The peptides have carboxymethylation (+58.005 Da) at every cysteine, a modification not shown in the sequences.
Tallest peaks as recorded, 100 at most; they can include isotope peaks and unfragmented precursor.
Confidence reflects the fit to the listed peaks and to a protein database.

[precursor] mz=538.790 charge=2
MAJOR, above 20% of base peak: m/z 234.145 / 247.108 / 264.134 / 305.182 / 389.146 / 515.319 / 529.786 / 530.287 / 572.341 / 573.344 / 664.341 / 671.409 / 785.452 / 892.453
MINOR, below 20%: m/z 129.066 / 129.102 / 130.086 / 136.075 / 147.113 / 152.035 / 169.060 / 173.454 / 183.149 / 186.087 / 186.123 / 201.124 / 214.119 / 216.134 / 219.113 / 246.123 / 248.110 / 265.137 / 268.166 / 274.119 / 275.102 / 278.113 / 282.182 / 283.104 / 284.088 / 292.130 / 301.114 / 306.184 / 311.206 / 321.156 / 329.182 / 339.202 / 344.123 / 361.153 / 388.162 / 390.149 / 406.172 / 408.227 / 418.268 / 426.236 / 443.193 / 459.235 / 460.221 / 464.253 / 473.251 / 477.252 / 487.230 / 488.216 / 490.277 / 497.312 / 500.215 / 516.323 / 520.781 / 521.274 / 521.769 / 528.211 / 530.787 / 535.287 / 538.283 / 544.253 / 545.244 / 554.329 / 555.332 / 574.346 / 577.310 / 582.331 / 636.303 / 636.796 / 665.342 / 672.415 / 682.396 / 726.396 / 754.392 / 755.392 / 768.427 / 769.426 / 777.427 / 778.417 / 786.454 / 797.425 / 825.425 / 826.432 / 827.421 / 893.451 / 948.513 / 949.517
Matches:
#1 QYNVGPLASK: 99%
Calculated mass: 1075.5662 Da
Matched intensity: 71%
Measured neutral mass: 1075.565 Da
Assigned peaks:
129.10 y1-H2O
130.09 y1-NH3
136.08 imm Y
147.11 y1
186.12 internal NV-CO
214.12 internal NV
216.13 y2-H2O
234.15 y2
264.13 a2
265.14 a2 M+1
268.17 internal GPL
274.12 b2-H2O
275.10 b2-NH3
278.11 internal YN
282.18 internal PLA
292.13 b2
305.18 y3
306.18 y3 M+1
339.20 internal GPLA
388.16 b3-H2O
389.15 b3-NH3
390.15 b3-NH3 M+1
406.17 b3
418.27 y4
487.23 b4-H2O
488.22 b4-NH3
497.31 y5-H2O
515.32 y5
516.32 y5 M+1
529.79 parent-H2O²⁺
530.29 parent-H2O²⁺ M+1
530.79 parent-H2O²⁺ M+2
544.25 b5-H2O
554.33 y6-H2O
555.33 y6-H2O M+1
572.34 y6
573.34 y6 M+1
574.35 y6 M+2
671.41 y7
672.42 y7 M+1
754.39 b7-H2O
755.39 b7-H2O M+1
768.43 y8-NH3
769.43 y8-NH3 M+1
785.45 y8
786.45 y8 M+1
825.43 b8-H2O
826.43 b8-H2O M+1
948.51 y9
949.52 y9 M+1

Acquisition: Source species: Mus musculus. Digestion: trypsin. The mass spectrometer used for acquisition was Orbitrap Fusion.